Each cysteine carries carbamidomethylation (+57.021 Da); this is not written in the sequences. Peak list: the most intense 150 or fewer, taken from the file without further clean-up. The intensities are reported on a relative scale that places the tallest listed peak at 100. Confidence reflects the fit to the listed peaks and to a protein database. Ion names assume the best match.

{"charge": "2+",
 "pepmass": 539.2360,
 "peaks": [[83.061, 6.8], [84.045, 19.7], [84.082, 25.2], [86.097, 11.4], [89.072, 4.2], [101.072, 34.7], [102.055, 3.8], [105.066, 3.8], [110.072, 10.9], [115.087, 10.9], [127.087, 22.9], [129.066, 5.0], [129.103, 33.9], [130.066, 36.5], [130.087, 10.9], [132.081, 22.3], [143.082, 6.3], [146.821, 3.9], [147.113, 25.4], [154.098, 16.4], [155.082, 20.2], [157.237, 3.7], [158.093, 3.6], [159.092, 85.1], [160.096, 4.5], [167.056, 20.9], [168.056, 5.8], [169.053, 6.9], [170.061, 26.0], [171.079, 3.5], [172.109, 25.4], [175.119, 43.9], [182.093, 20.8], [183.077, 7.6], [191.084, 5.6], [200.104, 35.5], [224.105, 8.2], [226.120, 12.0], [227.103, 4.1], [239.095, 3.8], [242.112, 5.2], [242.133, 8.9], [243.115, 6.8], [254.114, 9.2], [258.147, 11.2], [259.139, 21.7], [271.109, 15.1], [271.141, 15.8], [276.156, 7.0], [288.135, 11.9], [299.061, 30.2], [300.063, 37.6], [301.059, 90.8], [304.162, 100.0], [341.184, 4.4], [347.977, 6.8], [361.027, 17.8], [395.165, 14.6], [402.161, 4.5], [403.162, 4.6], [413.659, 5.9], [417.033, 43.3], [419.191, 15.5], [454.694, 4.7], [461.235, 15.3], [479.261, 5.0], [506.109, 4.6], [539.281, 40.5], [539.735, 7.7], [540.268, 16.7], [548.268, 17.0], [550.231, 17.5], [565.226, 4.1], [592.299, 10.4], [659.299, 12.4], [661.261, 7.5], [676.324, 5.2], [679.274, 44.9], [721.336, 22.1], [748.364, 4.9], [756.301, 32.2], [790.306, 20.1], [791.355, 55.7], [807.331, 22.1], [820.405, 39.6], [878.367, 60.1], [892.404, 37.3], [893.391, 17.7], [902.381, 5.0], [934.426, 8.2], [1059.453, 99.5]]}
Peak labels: 175.12 y1 +R; 304.16 y2 +E; 419.19 y3 +D; 550.23 y4 +M; 679.27 y5 +E; 807.33 y6 +Q; 878.37 y7 +A; 200.10 b2 +QA; 271.14 b3 +A; 158.09 y1-NH3; 402.16 y3-NH3; 661.26 y5-H2O; 790.31 y6-NH3; 395.17 y6-H2O²⁺; 182.09 b2-H2O; 183.08 b2-NH3; 254.11 b3-NH3; 756.30 b7-H2O; 101.07 a1; 172.11 a2; 84.05 immonium E-H2O; 102.06 immonium E
Peptide call: QAAQEMDER
Probability: 99%
Close rivals: -
PTMs: none; Elemental formula: C41H68N14O18S; Precursor mass error: +1.6 ppm; Share of listed intensity explained: 31%; Cleavages seen: 7 of 8; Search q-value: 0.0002; From protein: DNA 3'-5' helicase (helD, A0A7H8UII8); Protein's organism: Enterobacter cloacae; Residues the ladder does not order: Q1-A2

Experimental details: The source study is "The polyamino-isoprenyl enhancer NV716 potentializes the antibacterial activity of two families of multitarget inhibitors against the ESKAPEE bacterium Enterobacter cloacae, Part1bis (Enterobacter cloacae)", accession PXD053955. The sample analysed here came from Enterobacter cloacae. Recorded for this sample: strain: ATCC 23355; material: cell lysate; extract: streptavidin enrichment of click-labelled proteins. Proteins were digested with trypsin. Instrument: Q Exactive Plus. Fragments with a clear isotope pattern were recalculated as singly charged ions.